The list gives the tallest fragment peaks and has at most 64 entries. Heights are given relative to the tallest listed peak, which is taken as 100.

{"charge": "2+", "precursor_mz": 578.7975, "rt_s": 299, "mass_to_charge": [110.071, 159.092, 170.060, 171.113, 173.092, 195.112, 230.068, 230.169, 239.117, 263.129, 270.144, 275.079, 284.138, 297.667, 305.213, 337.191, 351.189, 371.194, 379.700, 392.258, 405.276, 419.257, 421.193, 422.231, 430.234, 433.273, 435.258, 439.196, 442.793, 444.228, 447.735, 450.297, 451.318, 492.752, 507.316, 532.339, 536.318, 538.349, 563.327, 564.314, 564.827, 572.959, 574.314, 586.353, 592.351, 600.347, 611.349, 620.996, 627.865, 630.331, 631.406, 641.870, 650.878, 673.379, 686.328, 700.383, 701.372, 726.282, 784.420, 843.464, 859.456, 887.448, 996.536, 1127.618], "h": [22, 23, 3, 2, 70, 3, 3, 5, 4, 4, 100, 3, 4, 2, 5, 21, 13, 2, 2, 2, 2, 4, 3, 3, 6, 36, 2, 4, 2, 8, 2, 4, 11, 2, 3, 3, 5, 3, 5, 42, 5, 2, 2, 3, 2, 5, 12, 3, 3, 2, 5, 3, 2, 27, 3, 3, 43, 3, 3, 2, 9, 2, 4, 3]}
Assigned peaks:
imm(H): 110.071
imm(W): 159.092
y2: 173.092
int. PP: 195.112
y3: 270.144
int. WP: 284.138
whole tag: 305.213
a1: 405.276
b1: 433.273
b4 2+: 444.228
b5 2+: 492.752
a2: 536.318
b2: 564.314
a3: 673.379
b3: 701.372
a4: 859.456
b4: 887.448
Candidate sequences:
- [TMTpro]-QMHWPPG - moderate

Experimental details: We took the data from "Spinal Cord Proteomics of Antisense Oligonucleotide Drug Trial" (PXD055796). The origin of the sample is Homo sapiens. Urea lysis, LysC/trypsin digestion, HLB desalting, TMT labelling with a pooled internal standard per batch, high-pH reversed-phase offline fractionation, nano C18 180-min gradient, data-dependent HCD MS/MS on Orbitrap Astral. The sample: run type: fraction series; material: spinal cord tissue; extract: high-pH reversed-phase peptide fraction; fraction: 87. Protease: trypsin. Mass spectrometer: Orbitrap Astral. Fragmentation method: HCD.